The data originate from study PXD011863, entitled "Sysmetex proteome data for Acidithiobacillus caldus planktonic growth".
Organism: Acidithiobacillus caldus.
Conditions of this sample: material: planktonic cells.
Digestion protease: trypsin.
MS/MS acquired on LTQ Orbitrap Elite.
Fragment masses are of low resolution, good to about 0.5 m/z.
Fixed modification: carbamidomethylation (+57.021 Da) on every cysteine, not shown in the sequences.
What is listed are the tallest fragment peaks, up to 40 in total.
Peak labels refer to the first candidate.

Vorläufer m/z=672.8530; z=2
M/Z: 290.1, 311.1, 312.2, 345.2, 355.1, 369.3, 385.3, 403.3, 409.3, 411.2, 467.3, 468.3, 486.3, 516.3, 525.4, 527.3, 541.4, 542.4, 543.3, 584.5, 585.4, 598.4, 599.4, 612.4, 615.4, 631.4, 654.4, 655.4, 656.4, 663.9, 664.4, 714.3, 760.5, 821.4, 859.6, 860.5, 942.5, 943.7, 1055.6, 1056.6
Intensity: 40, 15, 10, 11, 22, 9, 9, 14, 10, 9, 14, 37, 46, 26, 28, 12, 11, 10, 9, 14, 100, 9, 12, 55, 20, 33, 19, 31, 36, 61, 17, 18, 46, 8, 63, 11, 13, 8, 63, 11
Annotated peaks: y2+ +DR at 290.1 | y3+ +I at 403.3 | y4+ +L at 516.3 | y5+ +D at 631.4 | y6+ +E at 760.5 | y7+ +V at 859.6 | b4+ at 486.3 | b5+ +V at 585.4 | b6+ +E at 714.3 | b8+ +DL at 942.5 | b9+ +I at 1055.6 | y3-H2O+ at 385.3 | b3-H2O+ at 355.1 | b4-H2O+ at 468.3 | a3+ at 345.2 | precursor-H2O++ at 663.9 | y7+ 13C at 860.5 | b8+ 13C at 943.7 | b9+ 13C at 1056.6
Putative peptide: [Carbamyl]-LESLVEDLIDR (probable, 90%)
Modifications: carbamylation on the N-terminus
Elemental formula: C57H97N15O22
Taxon: Acidithiobacillus caldus
Precursor neutral mass: 1343.691 Da